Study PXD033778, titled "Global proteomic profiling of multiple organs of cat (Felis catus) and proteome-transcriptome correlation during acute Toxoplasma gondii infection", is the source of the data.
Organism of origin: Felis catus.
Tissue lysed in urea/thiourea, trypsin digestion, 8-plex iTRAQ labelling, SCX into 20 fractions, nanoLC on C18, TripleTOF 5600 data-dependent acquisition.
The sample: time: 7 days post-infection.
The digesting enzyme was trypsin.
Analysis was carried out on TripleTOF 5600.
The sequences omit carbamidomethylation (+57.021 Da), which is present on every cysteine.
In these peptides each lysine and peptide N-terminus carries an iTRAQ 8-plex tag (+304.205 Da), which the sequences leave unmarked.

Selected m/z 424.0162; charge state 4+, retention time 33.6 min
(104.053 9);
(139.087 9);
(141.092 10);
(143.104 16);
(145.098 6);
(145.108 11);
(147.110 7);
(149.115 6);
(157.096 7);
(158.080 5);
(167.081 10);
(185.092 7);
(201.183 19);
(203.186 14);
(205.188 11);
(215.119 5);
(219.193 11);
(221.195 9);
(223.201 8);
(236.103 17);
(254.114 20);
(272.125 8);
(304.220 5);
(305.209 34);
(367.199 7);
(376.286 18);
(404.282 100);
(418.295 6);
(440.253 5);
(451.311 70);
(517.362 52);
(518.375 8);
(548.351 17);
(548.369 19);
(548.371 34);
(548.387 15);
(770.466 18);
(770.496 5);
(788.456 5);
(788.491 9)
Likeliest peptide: VLPSSLMLPK
Probability correct: 0.98
Lower-ranked matches: none close
Precursor mass error: -6.6 ppm | Matched intensity: 56% | Protein's organism: Felis catus | Precursor neutral mass: 1692.036 Da
Marked peaks:
imm(M): 104.05
PS-CO internal: 157.10
PS-H2O internal: 167.08
PS internal: 185.09
PSS-H2O internal: 254.11
PSS internal: 272.13
a1: 376.29
b1: 404.28
y1: 451.31
b2: 517.36
y2: 548.37
b5-H2O: 770.47
b5: 788.49